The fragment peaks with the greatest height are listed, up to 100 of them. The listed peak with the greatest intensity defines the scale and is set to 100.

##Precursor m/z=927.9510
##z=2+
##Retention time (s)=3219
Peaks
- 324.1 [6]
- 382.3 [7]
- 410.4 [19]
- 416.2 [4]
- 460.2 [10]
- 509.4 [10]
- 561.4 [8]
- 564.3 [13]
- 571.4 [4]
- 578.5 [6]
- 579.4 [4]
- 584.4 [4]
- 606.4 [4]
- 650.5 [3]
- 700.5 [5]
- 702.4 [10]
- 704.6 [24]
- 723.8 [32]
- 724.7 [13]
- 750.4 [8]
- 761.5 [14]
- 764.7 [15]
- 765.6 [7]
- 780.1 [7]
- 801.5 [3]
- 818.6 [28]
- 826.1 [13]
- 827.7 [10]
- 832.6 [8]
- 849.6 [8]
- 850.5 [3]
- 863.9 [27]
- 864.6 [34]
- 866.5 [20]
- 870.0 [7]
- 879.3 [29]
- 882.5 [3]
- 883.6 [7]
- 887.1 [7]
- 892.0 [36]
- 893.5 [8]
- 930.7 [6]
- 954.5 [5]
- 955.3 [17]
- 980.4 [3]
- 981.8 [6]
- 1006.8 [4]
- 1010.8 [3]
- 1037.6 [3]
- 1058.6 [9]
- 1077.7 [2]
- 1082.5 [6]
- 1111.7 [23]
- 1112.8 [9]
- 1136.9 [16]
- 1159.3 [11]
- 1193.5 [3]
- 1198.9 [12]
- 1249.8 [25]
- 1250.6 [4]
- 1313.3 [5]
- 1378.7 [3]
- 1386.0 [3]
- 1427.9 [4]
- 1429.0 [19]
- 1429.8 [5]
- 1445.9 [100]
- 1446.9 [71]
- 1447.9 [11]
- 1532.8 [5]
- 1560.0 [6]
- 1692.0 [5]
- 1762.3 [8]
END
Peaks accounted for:
704.6,y7
761.5,y8 +G
818.6,y9 +G
1006.8,y11 +ST
1249.8,y14 +GDA
1445.9,y16 +PV
723.8,y16 2+
780.1,y17 2+ +I
410.4,b5
606.4,b7 +PV
849.6,b10 +GDA
1037.6,b12 +ST
801.5,y9-NH3
1427.9,y16-H2O
382.3,a5
578.5,a7
850.5,b10 iso1
1446.9,y16 iso1
Best hit: GAPAIPVGDASTGGSNSSGPR [firm]
PTMs: none; Matched intensity: 40%; Bond coverage: 7 of 20; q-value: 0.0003; Protein: Acetyl-CoA carboxylase biotin carboxylase subunit (JK351_03570, A0A8T5CX39); Location: 492-512

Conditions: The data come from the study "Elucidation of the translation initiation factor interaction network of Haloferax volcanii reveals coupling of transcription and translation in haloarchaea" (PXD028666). The sample analysed here came from Haloferax volcanii. The study maps the protein-protein interaction network of archaeal translation initiation factors and RNA polymerase subunits in Haloferax volcanii. N-terminally His6-tagged baits were overproduced in deletion or wild-type strains, affinity isolated under high salt, and co-isolated proteins identified by LC-MS/MS, with DHFR-overproducing and empty-vector strains as negative controls, in three biological replicates. Conditions of this sample: material: cytoplasmic extract, nickel affinity eluate; extract: His6-tag co-affinity isolation, tryptic digest. Proteins were cut into peptides with trypsin. Spectra from LTQ Orbitrap Velos, fragmentation method CID. Fragment m/z values are accurate only to about 0.5.